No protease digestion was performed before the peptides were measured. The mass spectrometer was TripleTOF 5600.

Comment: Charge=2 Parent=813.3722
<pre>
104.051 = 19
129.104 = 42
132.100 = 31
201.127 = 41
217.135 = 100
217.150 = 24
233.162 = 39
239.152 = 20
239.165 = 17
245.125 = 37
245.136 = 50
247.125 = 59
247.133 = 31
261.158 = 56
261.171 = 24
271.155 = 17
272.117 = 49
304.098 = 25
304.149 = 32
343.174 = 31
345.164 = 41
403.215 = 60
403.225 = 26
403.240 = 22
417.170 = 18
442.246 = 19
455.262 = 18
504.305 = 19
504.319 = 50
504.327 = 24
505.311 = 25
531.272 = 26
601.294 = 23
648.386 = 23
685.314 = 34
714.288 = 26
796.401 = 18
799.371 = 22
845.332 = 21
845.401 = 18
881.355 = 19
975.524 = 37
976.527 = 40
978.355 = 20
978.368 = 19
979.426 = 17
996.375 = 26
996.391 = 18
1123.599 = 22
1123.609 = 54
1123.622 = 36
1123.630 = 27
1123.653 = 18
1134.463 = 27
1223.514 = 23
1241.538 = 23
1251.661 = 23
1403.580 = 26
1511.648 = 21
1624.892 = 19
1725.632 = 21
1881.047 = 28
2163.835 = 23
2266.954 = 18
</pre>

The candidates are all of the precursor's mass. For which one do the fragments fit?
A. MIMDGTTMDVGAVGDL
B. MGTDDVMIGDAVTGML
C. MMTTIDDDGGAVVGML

A fits best.

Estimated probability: 99%
Identified fragments:
| m/z | ion |
|---|---|
| 132.10 | y1 |
| 247.13 | y2 |
| 304.15 | y3 |
| 403.22 | y4 |
| 531.27 | y6 |
| 245.14 | b2 |
| 881.36 | b8 |
| 996.39 | b9 |
| 1223.51 | b12 |
| 978.37 | b9-H2O |
| 1134.46 | b11-H2O |
| 217.14 | a2 |
| 304.10 | int(MDG) |
| 104.05 | imm(M) |